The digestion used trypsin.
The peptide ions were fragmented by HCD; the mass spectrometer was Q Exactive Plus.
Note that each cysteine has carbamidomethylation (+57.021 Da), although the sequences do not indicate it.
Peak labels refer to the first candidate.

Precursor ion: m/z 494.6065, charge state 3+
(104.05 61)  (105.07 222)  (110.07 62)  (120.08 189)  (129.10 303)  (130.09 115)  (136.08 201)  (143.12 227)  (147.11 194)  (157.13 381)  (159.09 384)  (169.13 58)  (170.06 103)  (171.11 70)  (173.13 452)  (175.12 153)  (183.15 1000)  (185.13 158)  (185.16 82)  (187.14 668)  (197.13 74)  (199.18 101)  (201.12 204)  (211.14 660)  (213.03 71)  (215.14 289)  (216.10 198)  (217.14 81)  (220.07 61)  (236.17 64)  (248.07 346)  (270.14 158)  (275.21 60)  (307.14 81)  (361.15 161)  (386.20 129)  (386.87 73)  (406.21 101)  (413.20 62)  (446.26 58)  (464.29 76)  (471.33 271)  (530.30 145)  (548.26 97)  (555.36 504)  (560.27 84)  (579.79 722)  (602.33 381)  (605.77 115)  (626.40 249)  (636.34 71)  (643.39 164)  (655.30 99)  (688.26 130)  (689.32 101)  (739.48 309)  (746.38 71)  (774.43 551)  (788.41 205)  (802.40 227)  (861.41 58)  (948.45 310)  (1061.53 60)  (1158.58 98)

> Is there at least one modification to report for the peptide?
None.

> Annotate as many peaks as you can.
y1-H2O: 129.10
y1-NH3: 130.09
y1: 147.11
a2: 183.15
b2: 211.14
y4^2: 236.17
y2: 275.21
y10^3: 386.87
internal PISD: 413.20
y4: 471.33
y10^2: 579.79
y11^2: 636.34
internal PISDCD: 688.26
y6: 746.38
y7: 861.41
y8: 948.45
y9: 1061.53
y10: 1158.58

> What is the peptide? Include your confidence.
LPIPISDCDPVKK
Assignment confidence: 0.99